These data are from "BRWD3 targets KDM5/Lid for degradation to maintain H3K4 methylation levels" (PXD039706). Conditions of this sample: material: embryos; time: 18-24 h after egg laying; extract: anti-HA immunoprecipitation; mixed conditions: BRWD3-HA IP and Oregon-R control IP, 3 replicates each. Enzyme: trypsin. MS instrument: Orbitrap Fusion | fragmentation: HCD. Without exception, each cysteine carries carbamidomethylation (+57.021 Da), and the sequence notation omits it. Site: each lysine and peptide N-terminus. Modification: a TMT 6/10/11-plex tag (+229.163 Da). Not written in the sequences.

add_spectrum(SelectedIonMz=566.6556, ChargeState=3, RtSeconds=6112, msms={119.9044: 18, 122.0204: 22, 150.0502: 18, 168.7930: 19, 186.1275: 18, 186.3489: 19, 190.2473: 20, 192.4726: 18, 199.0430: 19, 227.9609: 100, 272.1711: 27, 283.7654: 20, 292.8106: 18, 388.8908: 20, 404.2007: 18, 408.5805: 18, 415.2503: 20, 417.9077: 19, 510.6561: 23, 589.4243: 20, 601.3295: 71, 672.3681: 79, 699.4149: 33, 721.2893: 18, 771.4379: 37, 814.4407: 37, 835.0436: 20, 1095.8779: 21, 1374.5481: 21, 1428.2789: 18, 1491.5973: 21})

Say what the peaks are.
272.1711 is y2 +PR, 699.4149 is y6, 814.4407 is y7 +D, 415.2503 is b3 +GGA, 601.3295 is b4 +W, 672.3681 is b5 +A, 771.4379 is b6 +V

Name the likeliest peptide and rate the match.
GGAWAVLDSLINPR (0.99)

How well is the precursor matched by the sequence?
Compared with the calculated m/z (566.6561), the error amounts to -0.8 ppm.

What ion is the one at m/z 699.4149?
Peak m/z 699.4149 -> y6: the last 6 residues (SLINPR), charge 1+.

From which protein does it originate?
Acetyl-CoA carboxylase, isoform A (Acc, A1Z784), residues 2221 to 2234.

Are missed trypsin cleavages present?
No site was missed.